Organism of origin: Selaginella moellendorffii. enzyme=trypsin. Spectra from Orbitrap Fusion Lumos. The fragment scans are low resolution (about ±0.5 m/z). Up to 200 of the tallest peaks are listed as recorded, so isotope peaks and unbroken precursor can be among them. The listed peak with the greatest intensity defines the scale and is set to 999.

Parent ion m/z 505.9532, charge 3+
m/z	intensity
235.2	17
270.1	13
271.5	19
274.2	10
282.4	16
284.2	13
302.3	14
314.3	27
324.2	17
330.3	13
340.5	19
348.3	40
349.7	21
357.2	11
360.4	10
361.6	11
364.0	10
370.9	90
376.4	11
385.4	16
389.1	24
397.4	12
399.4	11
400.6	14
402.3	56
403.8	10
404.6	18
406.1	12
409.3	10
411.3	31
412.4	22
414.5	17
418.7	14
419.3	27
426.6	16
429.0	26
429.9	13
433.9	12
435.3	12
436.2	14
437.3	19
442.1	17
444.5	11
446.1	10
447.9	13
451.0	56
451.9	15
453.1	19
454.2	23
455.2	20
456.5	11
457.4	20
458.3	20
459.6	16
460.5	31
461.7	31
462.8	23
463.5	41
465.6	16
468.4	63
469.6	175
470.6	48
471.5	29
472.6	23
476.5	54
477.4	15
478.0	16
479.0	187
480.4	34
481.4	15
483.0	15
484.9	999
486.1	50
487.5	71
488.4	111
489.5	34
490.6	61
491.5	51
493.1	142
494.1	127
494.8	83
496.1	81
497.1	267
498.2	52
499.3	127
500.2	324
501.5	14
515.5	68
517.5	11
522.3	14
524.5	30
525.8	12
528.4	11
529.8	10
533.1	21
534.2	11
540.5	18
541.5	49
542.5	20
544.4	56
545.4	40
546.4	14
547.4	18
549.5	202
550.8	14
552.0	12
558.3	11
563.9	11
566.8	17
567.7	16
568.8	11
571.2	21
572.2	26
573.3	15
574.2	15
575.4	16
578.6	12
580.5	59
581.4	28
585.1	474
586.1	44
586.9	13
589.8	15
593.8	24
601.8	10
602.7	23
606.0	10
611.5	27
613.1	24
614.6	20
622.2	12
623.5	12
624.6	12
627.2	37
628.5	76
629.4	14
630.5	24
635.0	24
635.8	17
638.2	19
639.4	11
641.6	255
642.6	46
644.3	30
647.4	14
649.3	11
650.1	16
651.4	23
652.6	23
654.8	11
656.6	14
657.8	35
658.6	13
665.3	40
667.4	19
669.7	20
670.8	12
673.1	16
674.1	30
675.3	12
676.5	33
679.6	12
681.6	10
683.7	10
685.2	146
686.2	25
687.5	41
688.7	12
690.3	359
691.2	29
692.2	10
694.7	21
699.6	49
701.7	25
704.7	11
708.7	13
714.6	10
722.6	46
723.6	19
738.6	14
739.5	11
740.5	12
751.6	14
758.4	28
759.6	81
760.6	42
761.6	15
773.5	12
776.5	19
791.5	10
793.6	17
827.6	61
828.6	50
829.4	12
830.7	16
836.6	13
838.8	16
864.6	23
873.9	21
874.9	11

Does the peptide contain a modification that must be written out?
Yes. The peptide carries the following: oxidation on M1.

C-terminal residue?
K (lysine).

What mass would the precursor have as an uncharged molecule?
Taking the proton mass 1.00728 off the m/z and then multiplying by 3 gives 1514.838 Da.

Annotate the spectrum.
370.9 -> y7++ | 549.5 -> y10++ | 585.1 -> y11++ | 641.6 -> y12++ | 419.3 -> b4 | 488.4 -> b9++ | 685.2 -> y13++ or b13++

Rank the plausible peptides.
M[Oxidation]SLAVEEAKPLLAK (0.98)

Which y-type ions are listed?
y7, y10, y11 and y12.

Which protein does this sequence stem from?
Mce/MlaD domain-containing protein (SELMODRAFT_408827, D8RA32), residues 273 to 286 (not unique: other genes encoding it, 1).

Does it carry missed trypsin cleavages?
No site was missed.

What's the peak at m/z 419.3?
That's b4 at m/z 419.3, in other words the first 4 residues (MSLA), charge 1+.